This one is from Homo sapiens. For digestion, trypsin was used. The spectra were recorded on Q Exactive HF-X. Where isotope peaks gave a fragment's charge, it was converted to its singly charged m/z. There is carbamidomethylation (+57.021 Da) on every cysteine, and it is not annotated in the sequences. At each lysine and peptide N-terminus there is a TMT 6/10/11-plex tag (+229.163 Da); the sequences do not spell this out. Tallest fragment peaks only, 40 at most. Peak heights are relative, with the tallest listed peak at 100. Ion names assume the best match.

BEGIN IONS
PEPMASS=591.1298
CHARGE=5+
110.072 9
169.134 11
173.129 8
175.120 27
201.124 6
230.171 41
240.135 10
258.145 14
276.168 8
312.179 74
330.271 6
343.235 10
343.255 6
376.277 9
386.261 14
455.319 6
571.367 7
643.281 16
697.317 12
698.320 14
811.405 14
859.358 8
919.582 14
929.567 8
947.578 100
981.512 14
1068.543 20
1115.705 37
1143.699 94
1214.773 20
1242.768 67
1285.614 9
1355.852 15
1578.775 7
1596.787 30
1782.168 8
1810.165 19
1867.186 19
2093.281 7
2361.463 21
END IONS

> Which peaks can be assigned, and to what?
175.12,y1
312.18,y2
643.28,y5
859.36,y7
1596.79,y12
343.26,b1
947.58,b4
1143.70,b6
1242.77,b7
1355.85,b8
1810.17,b10
1867.19,b11
2093.28,b13
1578.78,y12-H2O
929.57,b4-H2O
919.58,a4
1115.71,a6
1214.77,a7
1782.17,a10
455.32,internal KP
110.07,imm. H
230.17,whole tag

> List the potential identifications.
ICSKPVVLPKGPESESEDHR (99%)

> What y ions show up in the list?
y1, y2, y5, y7 and y12.

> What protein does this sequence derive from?
DNA-dependent protein kinase catalytic subunit (PRKDC, P78527), residues 490 to 509.